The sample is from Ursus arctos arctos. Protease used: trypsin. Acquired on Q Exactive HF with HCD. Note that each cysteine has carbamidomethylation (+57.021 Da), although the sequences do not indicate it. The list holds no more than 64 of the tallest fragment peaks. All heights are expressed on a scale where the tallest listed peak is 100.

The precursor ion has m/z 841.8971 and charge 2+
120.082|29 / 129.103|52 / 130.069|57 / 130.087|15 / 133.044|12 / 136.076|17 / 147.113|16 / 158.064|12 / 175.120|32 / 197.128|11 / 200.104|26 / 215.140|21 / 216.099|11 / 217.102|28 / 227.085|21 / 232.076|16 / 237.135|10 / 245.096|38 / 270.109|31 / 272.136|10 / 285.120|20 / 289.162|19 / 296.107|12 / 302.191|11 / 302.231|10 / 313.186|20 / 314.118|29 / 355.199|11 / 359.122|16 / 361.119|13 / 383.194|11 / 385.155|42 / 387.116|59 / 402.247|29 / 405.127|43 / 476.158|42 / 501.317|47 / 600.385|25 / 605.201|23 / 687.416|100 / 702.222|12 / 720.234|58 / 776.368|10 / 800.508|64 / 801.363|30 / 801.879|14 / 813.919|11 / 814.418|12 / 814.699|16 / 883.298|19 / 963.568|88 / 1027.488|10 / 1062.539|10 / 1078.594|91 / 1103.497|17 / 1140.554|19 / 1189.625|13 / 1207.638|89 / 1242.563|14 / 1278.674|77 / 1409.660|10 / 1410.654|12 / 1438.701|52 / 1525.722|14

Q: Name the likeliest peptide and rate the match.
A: {"[+26.0157]-MSCAEDYLSVVLNR": "90%"}

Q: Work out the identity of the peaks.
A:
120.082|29 [unknown] / 129.103|52 [unknown] / 130.069|57 [a1] / 130.087|15 [unknown] / 133.044|12 [imm(C(cam))] / 136.076|17 [imm(Y)] / 147.113|16 [unknown] / 158.064|12 [b1] / 175.120|32 [y1] / 197.128|11 [unknown] / 200.104|26 [unknown] / 215.140|21 [unknown] / 216.099|11 [unknown] / 217.102|28 [a2] / 227.085|21 [b2-H2O] / 232.076|16 [int CA] / 237.135|10 [unknown] / 245.096|38 [b2] / 270.109|31 [unknown] / 272.136|10 [y2-NH3] / 285.120|20 [unknown] / 289.162|19 [y2] / 296.107|12 [unknown] / 302.191|11 [unknown] / 302.231|10 [unknown] / 313.186|20 [unknown] / 314.118|29 [unknown] / 355.199|11 [unknown] / 359.122|16 [unknown] / 361.119|13 [int CAE] / 383.194|11 [unknown] / 385.155|42 [unknown] / 387.116|59 [b3-H2O] / 402.247|29 [y3] / 405.127|43 [b3] / 476.158|42 [b4] / 501.317|47 [y4] / 600.385|25 [y5] / 605.201|23 [b5] / 687.416|100 [y6] / 702.222|12 [b6-H2O] / 720.234|58 [b6] / 776.368|10 [unknown] / 800.508|64 [y7] / 801.363|30 [unknown] / 801.879|14 [unknown] / 813.919|11 [unknown] / 814.418|12 [unknown] / 814.699|16 [unknown] / 883.298|19 [b7] / 963.568|88 [y8] / 1027.488|10 [unknown] / 1062.539|10 [unknown] / 1078.594|91 [y9] / 1103.497|17 [unknown] / 1140.554|19 [unknown] / 1189.625|13 [y10-H2O] / 1207.638|89 [y10] / 1242.563|14 [unknown] / 1278.674|77 [y11] / 1409.660|10 [unknown] / 1410.654|12 [unknown] / 1438.701|52 [y12] / 1525.722|14 [y13]